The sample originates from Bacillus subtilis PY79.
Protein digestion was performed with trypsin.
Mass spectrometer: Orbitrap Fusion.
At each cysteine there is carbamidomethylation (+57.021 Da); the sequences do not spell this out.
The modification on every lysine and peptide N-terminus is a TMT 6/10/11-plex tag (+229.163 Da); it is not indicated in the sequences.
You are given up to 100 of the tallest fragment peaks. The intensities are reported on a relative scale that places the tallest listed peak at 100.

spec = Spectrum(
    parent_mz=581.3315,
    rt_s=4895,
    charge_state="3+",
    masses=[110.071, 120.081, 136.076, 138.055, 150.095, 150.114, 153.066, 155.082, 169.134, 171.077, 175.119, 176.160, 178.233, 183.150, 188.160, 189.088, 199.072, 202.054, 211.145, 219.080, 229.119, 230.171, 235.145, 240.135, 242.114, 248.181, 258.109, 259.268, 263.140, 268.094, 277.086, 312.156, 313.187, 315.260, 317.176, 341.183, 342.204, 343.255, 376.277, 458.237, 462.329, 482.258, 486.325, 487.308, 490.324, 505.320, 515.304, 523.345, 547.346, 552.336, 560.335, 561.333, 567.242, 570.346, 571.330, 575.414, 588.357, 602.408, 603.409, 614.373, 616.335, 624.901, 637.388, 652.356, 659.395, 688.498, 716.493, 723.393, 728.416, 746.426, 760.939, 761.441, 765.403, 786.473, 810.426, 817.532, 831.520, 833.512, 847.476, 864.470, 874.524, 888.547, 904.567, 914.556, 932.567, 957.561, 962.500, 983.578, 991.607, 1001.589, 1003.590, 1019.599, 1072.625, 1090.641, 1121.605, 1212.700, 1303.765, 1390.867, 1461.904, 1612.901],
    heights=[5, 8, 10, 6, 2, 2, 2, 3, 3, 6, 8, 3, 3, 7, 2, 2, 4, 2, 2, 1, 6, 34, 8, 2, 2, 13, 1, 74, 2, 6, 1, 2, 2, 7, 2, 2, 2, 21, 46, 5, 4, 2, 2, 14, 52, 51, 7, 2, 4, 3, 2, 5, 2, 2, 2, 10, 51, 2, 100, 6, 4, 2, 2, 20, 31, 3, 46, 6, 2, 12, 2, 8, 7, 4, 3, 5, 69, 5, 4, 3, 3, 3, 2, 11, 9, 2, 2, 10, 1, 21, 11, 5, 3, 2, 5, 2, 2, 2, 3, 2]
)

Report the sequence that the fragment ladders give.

The precursor at m/z 581.3315, charge 3+, has a neutral mass of 1740.973 Da.

y series, read from the C-terminus, beginning at water plus a proton (19.018):
y1 376.277: +357.259 = K(+229.16)
y2 505.320: +129.043 = E
y3 652.356: +147.036 = M(+15.99)
y4 723.393: +71.037 = A
y5 810.426: +87.033 = S
Subtract the last y ion from the whole peptide (MH+): 931.55 = residues not identified by this step

The b-ion series, read from the N-terminus, with a start of 1.007 (one proton):
b1 343.255: +342.248 = L/I with the terminal +229.16
b2 490.324: +147.069 = F
b3 603.409: +113.085 = L/I
b4 716.493: +113.084 = L/I
b5 831.520: +115.027 = D
b6 932.567: +101.047 = T
b7 1019.599: +87.032 = S
b8 1090.641: +71.042 = A
From the end of the b ladder to the whole peptide (MH+, less water): 633.33 = residues not identified by this step

Matched to LFLLDTSAM[Oxidation]EK, 1740.974 Da calc. Telling L from I takes more than these masses.

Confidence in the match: 0.99
Matched peaks:
mz,ion
120.081,imm F
171.077,int. TS-H2O
189.088,int. TS
219.080,int. AM[Oxidation]
229.119,int. LD
230.171,intact tag
277.086,int. M[Oxidation]E
315.260,a1
342.204,int. LLD
343.255,b1
376.277,y1
462.329,a2
487.308,y2-H2O
490.324,b2
505.320,y2
575.414,a3
588.357,y3-CH4SO
603.409,b3
652.356,y3
659.395,y4-CH4SO
688.498,a4
716.493,b4
723.393,y4
746.426,y5-CH4SO
810.426,y5
831.520,b5
847.476,y6-CH4SO
904.567,a6
914.556,b6-H2O
932.567,b6
962.500,y7-CH4SO
991.607,a7
1001.589,b7-H2O
1019.599,b7
1072.625,b8-H2O
1090.641,b8